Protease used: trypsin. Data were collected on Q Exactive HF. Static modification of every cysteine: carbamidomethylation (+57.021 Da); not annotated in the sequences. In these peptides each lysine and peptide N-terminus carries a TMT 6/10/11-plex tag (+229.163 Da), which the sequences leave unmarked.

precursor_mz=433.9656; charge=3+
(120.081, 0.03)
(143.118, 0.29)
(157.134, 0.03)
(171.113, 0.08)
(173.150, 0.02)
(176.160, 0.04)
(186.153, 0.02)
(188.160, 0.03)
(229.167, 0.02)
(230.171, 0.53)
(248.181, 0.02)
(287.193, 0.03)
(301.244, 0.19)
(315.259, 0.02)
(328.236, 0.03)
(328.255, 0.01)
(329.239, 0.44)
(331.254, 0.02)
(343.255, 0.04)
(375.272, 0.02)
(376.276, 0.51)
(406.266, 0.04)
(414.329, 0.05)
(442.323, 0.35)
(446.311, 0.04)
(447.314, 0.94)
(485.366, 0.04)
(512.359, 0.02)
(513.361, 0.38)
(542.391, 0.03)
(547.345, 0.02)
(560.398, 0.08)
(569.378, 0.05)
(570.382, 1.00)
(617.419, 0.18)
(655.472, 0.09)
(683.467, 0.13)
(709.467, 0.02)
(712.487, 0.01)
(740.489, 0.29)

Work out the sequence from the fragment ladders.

From precursor m/z 433.9656 and charge 3+, the neutral mass comes to 1298.875 Da.

Series: y; read from: C-terminus; start: water plus a proton (19.018):
y1 376.276: +357.258 = K(+229.16)
y2 447.314: +71.038 = A
y3 560.398: +113.084 = L/I
y4 617.419: +57.021 = G
The last y ion falls 682.46 short of MH+, which corresponds to an open gap

b-ion series, N-terminus onward, starting at 1.007 (a proton):
b1 329.239: +328.232 = V with the terminal +229.16
b2 442.323: +113.084 = L/I
b3 513.361: +71.038 = A
b4 570.382: +57.021 = G
b5 683.467: +113.085 = L/I
b6 740.489: +57.022 = G
Last b ion to MH+ minus water: 541.38 = an open gap

The match is VIAGIGLAK (calculated mass 1298.869 Da). The masses do not tell L from I, so that choice is not read from the ladders.

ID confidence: very high, 99%
Peak identities: int(GI-CO) (143.118); int(GI) (171.113); whole tag (230.171); a1 (301.244); b1 (329.239); y1 (376.276); a2 (414.329); b2 (442.323); y2 (447.314); a3 (485.366); b3 (513.361); y3-H2O (542.391); y3 (560.398); b4 (570.382); y4 (617.419); a5 (655.472); b5 (683.467); b6 (740.489)